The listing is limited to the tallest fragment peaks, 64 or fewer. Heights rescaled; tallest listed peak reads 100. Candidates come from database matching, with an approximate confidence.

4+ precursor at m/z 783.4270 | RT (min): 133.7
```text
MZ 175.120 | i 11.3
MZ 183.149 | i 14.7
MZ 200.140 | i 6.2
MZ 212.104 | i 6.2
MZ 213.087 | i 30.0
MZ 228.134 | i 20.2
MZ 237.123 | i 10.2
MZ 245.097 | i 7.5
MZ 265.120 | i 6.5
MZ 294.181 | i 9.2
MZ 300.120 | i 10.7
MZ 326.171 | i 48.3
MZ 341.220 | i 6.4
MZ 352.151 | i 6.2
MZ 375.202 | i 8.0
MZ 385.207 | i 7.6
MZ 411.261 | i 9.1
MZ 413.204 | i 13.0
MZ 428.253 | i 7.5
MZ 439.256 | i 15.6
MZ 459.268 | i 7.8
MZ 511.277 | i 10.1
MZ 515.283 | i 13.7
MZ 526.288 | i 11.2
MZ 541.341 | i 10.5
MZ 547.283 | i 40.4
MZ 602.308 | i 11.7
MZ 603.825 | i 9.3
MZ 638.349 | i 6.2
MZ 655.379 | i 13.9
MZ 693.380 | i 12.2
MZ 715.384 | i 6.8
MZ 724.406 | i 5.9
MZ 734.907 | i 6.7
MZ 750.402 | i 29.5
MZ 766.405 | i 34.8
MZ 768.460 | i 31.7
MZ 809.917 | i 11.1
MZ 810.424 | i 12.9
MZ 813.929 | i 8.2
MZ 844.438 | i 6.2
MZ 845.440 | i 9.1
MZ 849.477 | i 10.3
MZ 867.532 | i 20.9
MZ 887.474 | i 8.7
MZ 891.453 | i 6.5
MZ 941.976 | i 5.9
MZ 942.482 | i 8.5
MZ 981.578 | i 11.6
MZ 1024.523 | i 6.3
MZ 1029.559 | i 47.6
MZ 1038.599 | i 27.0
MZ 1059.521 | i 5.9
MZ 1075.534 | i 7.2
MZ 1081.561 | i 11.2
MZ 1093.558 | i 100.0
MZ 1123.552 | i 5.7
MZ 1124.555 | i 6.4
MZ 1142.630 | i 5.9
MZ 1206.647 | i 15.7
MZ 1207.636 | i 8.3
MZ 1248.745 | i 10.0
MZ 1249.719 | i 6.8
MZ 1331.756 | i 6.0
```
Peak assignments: 175.120 y1 +R, 459.268 y4 +QGV, 693.380 y6 +PH, 750.402 y7 +G, 849.477 y8 +V, 1093.558 y10 +PM[Oxidation], 547.283 y10^2+, 1206.647 y11 +L, 603.825 y11^2+, 766.405 y14^2+ +PDI, 511.277 y14^3+, 809.917 y15^2+ +S, 891.453 y16^2+ +Y, 941.976 y17^2+ +T, 200.140 b2 +KA, 428.253 b4 +DI, 541.341 b5 +I, 655.379 b6 +N, 768.460 b7 +I, 867.532 b8 +V, 981.578 b9 +N, 1038.599 b10 +G, 1248.745 b12 +PI, 1029.559 y10-64, 515.283 y10-64^2+, 638.349 b6-17, 1331.756 b13-18, 213.087 PD internal, 228.134 IN internal, 237.123 TY-28 internal, 245.097 PM[Oxidation] internal, 265.120 TY internal, 300.120 SPD internal, 326.171 PDI internal, 341.220 IIN internal, 352.151 TYS internal, 413.204 SPDI internal, 439.256 PDIL internal, 810.424 y15^2+ 13C, 942.482 y17^2+ 13C
Ranking:
  KADIINIVNGPITYSPDILPM[Oxidation]VGPHQGVR - 99%
PTMs: oxidation on M21
Molecular formula: C140H228N38O41S
Calculated monoisotopic mass: 3129.6645 Da
Matched intensity: 79%
Bonds covered: 19 of 28
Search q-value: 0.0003
Protein's organism: Rattus norvegicus
Neutral mass: 3129.679 Da

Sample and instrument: Sample species: Rattus norvegicus. Experimental condition: strain: Sprague-Dawley; material: liver; treatment: none (standard diet alone); dose: 0 mg/kg body weight; medium: standard diet; time: 12 weeks. Proteolysis was carried out with trypsin. Measured on Q Exactive (HCD).